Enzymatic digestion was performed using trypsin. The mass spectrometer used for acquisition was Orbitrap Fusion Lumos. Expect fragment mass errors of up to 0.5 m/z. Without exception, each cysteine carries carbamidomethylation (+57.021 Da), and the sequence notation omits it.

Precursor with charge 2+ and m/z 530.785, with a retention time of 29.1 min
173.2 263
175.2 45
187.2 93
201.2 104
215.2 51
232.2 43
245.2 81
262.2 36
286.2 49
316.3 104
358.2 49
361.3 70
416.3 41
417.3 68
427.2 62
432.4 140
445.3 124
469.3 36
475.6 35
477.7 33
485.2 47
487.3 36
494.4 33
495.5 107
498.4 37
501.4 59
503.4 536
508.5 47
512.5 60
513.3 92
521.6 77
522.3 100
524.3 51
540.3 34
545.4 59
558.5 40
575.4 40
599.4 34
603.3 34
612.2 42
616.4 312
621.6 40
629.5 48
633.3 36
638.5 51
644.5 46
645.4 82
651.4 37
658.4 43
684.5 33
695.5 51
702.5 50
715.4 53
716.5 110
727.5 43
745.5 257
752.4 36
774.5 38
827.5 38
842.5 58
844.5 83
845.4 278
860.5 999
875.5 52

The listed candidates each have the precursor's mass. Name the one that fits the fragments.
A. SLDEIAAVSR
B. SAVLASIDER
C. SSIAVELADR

Answer: A

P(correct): 99%
Peaks accounted for: a2+ 173.2; y1+ 175.2; b2+ 201.2; y2-NH3+ 245.2; y2+ 262.2; b3+ 316.3; y3+ 361.3; a4+ 417.3; b4-H2O+ 427.2; y4+ 432.4; b4+ 445.3; y5+ 503.4; b5-H2O+ 540.3; b5+ 558.5; y6+ 616.4; b6+ 629.5; y7-H2O+ 727.5; y7+ 745.5; y8-H2O+ 842.5; y8+ 860.5